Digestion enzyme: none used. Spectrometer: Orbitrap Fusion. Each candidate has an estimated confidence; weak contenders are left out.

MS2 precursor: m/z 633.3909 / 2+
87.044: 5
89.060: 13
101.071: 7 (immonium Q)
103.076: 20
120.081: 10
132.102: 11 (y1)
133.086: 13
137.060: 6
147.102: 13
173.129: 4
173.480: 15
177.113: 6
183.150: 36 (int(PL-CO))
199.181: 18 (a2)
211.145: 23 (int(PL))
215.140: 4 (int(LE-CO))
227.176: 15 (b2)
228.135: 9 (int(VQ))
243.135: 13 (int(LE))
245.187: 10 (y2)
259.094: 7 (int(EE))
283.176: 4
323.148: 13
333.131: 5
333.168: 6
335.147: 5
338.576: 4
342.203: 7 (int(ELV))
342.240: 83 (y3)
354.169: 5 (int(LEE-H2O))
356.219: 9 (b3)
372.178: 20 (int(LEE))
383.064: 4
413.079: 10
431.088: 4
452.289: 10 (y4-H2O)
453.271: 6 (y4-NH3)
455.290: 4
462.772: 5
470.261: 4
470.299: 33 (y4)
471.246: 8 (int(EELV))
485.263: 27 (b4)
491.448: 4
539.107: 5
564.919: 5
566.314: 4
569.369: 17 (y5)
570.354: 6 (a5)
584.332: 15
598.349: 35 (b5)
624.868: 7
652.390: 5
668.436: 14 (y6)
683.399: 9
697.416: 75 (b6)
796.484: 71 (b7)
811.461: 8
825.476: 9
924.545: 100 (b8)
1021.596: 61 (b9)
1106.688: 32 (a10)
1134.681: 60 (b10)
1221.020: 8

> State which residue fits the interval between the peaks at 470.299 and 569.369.
That is a gap of 99.070, so it matches valine (V) (residue mass 99.068).

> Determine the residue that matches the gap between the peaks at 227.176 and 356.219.
The difference is 129.043, which corresponds to glutamate (E), residue mass 129.043.

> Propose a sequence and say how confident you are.
ILEELVVQPLL - secure, 99%

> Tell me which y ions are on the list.
y1, y2, y3, y4, y5 and y6.

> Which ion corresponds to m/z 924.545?
m/z 924.545, ion b8, the first 8 residues (ILEELVVQ), charge 1+.